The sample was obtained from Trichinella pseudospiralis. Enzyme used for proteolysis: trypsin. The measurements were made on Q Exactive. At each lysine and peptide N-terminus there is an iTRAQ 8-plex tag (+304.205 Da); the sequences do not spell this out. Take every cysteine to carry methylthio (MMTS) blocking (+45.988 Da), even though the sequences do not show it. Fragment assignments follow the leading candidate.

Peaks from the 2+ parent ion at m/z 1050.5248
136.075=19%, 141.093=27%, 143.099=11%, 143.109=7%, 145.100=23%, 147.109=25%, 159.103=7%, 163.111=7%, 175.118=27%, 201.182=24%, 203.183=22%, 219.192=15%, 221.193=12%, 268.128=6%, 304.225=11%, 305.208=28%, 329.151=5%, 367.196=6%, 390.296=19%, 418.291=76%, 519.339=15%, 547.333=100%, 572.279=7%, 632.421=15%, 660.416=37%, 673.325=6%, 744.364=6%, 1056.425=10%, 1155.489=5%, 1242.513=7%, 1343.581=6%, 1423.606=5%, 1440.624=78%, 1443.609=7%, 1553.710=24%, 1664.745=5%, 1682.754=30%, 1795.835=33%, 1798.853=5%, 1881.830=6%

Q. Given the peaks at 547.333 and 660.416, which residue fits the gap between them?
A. The difference is 113.083, which corresponds to leucine or isoleucine (L/I), residue mass 113.084.

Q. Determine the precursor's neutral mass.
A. Multiplying (m/z − 1.00728) by 2 gives a neutral mass of 2099.035 Da.

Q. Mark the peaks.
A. {"b2": 547.33, "y12": 1440.62, "b1": 418.29, "b3": 660.42, "y14": 1682.75, "y1": 175.12, "y13": 1553.71, "a1": 390.30, "immonium Y": 136.08, "a2": 519.34, "a3": 632.42, "y8": 1056.43, "y4": 572.28, "y10": 1242.51, "y6": 744.36, "y11": 1343.58, "y5": 673.33, "y12-17": 1423.61, "y14-18": 1664.75, "y9": 1155.49}

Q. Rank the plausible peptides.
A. IELPTSVCYATYYAR (almost certain, 99%)